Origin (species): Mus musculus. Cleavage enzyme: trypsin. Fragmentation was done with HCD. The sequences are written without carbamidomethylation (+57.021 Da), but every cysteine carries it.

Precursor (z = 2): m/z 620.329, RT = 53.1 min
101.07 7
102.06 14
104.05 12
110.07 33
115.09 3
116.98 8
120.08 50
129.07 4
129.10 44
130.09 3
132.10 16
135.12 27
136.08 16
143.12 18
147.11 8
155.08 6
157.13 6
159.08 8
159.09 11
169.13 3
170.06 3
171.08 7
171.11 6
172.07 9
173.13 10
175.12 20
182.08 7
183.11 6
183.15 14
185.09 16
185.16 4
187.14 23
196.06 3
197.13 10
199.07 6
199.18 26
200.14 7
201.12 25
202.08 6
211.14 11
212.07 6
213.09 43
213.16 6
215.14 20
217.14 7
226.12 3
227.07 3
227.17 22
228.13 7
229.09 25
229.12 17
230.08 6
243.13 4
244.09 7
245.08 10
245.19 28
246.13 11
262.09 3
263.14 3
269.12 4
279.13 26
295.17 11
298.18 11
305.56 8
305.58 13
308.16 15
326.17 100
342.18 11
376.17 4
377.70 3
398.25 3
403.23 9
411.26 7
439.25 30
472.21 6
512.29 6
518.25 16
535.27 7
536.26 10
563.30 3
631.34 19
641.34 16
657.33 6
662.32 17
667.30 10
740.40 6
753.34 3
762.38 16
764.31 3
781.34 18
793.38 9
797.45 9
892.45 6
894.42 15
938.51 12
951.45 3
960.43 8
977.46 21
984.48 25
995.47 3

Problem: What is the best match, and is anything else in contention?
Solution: NGGLGHMNITLL (confidence 99%)

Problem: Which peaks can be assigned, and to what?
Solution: 104.05 imm(M); 110.07 imm(H); 132.10 y1; 172.07 b2; 212.07 b3-17; 227.17 y2-18; 229.09 b3; 245.19 y2; 342.18 b4; 536.26 b6; 667.30 b7; 753.34 a8; 764.31 b8-17; 781.34 b8; 894.42 b9; 977.46 b10-18; 995.47 b10

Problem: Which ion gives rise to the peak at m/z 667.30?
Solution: The annotation at m/z 667.30 is b7, which stands for the first 7 residues (NGGLGHM), charge 1+.

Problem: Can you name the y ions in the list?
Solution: y1 and y2.